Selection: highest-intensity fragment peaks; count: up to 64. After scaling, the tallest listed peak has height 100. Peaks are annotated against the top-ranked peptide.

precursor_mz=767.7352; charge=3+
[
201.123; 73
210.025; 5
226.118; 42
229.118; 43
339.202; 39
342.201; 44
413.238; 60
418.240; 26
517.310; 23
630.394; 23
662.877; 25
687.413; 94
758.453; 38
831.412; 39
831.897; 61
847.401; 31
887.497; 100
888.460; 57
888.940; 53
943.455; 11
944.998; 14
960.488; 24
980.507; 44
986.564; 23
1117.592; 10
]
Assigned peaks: 1117.592 -> y10 | 831.897 -> y15++ | 888.460 -> y16++ | 944.998 -> y17++ | 980.507 -> y18++ | 229.118 -> b2 | 342.201 -> b3 | 413.238 -> b4 | 201.123 -> a2
Proposed sequence: DIIAILGMDELSEADKQ[+0.9840]LVAR, probability 0.80
Neutral mass: 2300.184 Da

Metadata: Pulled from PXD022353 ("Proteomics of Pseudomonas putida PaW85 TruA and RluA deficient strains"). Sample origin: Pseudomonas putida KT2440. Sample details: strain: PaW85 (KT2440 isogenic); material: whole cells; genotype: truA deletion; medium: M9 glucose + casamino acids; time: mid-log phase. Digested with trypsin. The peptides were measured on LTQ Orbitrap XL.